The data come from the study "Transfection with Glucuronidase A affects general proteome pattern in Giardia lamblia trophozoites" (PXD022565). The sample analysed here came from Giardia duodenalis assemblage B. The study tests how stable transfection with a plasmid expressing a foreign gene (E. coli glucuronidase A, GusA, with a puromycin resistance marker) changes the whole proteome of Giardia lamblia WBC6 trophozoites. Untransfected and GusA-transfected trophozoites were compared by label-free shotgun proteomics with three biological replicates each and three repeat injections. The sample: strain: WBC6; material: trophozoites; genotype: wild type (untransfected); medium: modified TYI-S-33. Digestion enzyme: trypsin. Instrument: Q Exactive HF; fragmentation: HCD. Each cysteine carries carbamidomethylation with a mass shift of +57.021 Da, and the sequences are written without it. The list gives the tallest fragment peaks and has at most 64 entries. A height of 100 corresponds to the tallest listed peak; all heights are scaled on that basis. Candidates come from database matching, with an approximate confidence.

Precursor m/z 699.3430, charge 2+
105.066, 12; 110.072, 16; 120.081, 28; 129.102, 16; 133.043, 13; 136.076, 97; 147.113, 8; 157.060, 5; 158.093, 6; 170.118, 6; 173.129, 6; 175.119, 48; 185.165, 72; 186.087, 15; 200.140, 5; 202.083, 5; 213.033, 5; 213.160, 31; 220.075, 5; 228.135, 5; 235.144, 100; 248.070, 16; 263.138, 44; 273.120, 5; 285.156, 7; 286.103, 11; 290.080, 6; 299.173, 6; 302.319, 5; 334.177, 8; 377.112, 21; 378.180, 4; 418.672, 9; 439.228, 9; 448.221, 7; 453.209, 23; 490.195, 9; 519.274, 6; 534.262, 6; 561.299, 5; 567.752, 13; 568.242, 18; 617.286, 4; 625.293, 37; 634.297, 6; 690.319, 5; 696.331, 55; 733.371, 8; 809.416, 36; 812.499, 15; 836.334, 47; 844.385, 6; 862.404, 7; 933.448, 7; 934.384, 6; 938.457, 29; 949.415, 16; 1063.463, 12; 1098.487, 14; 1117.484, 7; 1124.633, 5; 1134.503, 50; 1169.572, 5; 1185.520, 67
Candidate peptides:
#1 LVSCEIAGETYR, 99%
Elemental formula: C59H96N16O21S
Calculated monoisotopic mass: 1396.6657 Da
Precursor mass error: +4.1 ppm
Cleavages seen: 8 of 11
Neutral mass: 1396.671 Da
Order not fixed by the main ion series: L1-V2, G8-E9, T10-Y11
Fragment ions: y1 at 175.12, y3 at 439.23, y5 at 625.29, y6 at 696.33, y7 at 809.42, y8 at 938.46, y9 at 1098.49, y10 at 1185.52, b2 at 213.16, y1-17 at 158.09, a2 at 185.17, SC-28 internal at 220.08, SC internal at 248.07, CE internal at 290.08, SCE internal at 377.11, SCEI internal at 490.20, Imm-C(cam) at 133.04, Imm-Y at 136.08
Probably mixed in: YVANLHMDYDR [z=2] - b2 at 263.14, b3 at 334.18, b4 at 448.22, y3 at 453.21, b5 at 561.30, y6 at 836.33, y7 at 949.42, y8 at 1063.46, y9 at 1134.50